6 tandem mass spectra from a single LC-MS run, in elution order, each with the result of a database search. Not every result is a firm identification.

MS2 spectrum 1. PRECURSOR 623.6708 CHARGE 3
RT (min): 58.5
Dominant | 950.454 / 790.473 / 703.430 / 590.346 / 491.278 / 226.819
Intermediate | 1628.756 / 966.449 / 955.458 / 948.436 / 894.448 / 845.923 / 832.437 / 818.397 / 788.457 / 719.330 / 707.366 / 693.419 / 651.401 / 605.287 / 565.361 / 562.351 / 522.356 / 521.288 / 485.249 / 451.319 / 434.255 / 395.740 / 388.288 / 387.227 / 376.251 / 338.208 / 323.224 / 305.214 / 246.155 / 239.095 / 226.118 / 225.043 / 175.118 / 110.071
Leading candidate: [TMTpro]-ESW[Oxidation]QDLPQNK[TMTpro] (confidence 0.30)
Assignments:
m/z 790.473: y4
m/z 565.361: y2
m/z 395.740: y4++
m/z 451.319: y1
m/z 521.288: b2
m/z 948.436: b5-H2O
m/z 434.255: b1
m/z 966.449: b5
m/z 387.227: y4-NH3++
m/z 305.214: tag ion
m/z 693.419: y3

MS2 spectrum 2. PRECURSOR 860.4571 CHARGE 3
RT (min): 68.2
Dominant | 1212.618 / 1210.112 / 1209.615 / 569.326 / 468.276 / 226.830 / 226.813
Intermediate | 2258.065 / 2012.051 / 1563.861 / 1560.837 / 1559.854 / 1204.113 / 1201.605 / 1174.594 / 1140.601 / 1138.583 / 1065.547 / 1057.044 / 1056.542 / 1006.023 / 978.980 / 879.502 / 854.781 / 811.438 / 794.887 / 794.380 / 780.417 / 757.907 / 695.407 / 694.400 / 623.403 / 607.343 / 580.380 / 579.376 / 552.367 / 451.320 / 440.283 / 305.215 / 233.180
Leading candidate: [TMTpro]-YTPNVADATEAQIQQATK[TMTpro] + a sodium ion in place of a proton (+21.982 Da) (site open) (confidence 0.40)
Assignments:
m/z 468.276: b1
m/z 569.326: b2
m/z 1006.023: y16++
m/z 757.907: y11++
m/z 854.781: precursor-NH3+++
m/z 1057.044: y17++ M+1
m/z 451.320: y1
m/z 552.367: y2
m/z 305.215: tag ion
m/z 1065.547: b7
m/z 1056.542: y17++
m/z 623.403: y3
m/z 440.283: a1
m/z 780.417: b4

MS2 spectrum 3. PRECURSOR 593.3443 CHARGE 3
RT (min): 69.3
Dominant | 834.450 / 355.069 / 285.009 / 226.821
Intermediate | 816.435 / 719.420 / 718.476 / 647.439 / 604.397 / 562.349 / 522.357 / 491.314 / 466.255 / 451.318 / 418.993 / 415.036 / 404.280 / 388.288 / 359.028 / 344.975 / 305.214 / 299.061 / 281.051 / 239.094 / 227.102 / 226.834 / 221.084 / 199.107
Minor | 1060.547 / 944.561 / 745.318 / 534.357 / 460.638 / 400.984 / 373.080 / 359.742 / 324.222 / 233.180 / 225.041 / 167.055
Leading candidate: [TMTpro]-VSLDDPEALT[Dehydrated]K[TMTpro] (confidence 0.90)
Precursor mass error: -0.4 ppm | Share of listed intensity explained: 35% | Bonds covered: 9 of 10
Assignments:
m/z 834.450: b5
m/z 718.476: y4
m/z 647.439: y3
m/z 719.420: b4
m/z 491.314: b2
m/z 451.318: y1
m/z 404.280: b1
m/z 305.214: tag ion
m/z 604.397: b3
m/z 816.435: b5-H2O
m/z 534.357: y2
m/z 359.742: y4++
m/z 324.222: y3++
m/z 1060.547: b7
m/z 944.561: y6

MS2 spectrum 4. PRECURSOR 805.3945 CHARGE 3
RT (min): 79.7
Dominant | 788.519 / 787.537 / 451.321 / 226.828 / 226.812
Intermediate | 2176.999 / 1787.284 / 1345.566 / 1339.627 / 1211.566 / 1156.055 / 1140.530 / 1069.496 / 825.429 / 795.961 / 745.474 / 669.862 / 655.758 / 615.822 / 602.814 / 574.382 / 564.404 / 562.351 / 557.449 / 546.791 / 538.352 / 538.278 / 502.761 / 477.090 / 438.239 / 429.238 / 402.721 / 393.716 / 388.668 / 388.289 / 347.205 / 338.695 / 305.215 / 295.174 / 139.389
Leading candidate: [TMTpro]-FHSQAEAQAAEDEFNRIF (confidence 0.99)
Precursor mass error: -0.3 ppm | Share of listed intensity explained: 26% | Bonds covered: 10 of 17
Assignments:
m/z 502.761: b6++
m/z 393.716: b4-H2O++
m/z 438.239: b5++
m/z 538.278: b7++
m/z 402.721: b4++
m/z 1140.530: y9
m/z 1069.496: y8
m/z 1211.566: y10
m/z 1339.627: y11
m/z 338.695: b3++
m/z 825.429: y6
m/z 295.174: b2++
m/z 429.238: b5-H2O++
m/z 305.215: tag ion

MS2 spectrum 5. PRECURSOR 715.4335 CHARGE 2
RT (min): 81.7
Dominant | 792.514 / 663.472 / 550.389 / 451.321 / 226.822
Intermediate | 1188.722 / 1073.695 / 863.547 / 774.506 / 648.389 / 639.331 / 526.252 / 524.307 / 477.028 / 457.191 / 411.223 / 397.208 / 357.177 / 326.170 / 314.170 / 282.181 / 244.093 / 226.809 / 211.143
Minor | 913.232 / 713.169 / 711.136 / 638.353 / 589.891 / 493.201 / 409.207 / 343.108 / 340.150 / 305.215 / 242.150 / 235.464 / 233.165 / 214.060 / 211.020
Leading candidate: LQDPLAELVK[TMTpro] (confidence 0.99)
Precursor mass error: +0.8 ppm | Share of listed intensity explained: 64% | Bonds covered: 7 of 9
Assignments:
m/z 451.321: y1
m/z 550.389: y2
m/z 663.472: y3
m/z 792.514: y4
m/z 863.547: y5
m/z 411.223: int. PLAE
m/z 1073.695: y7
m/z 326.170: int. DPL
m/z 282.181: int. PLA
m/z 524.307: int. PLAEL
m/z 774.506: y4-H2O
m/z 357.177: b3
m/z 211.143: int. PL
m/z 314.170: int. LAE
m/z 244.093: int. QD
m/z 1188.722: y8
m/z 397.208: int. DPLA
m/z 242.150: b2
m/z 340.150: b3-NH3
m/z 305.215: tag ion
m/z 638.353: b6

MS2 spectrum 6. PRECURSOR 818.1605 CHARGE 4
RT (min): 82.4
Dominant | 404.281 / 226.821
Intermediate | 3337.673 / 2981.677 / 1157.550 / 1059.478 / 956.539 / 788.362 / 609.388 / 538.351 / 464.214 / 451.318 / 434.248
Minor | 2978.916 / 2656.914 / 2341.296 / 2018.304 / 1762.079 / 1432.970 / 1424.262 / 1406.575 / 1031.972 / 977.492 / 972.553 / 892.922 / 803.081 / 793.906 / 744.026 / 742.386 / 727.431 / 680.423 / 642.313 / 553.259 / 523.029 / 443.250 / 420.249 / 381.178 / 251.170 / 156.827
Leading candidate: [TMTpro]-VPPEGTAPVGFEPYQYATDVEAASK[TMTpro] with a calcium ion in place of two protons (+37.947 Da); the site is not settled (confidence 0.40)
Assignments:
m/z 404.281: b1
m/z 538.351: y2
m/z 451.318: y1
m/z 609.388: y3
m/z 1157.550: y18++
m/z 956.539: b7
m/z 1059.478: y16++
m/z 464.214: int. QYAT
m/z 892.922: y13++
m/z 727.431: b4
m/z 680.423: y4
m/z 553.259: int. PPEGTA
m/z 381.178: int. PPEG

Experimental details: The digestion used trypsin. Acquisition instrument: Orbitrap Fusion Lumos.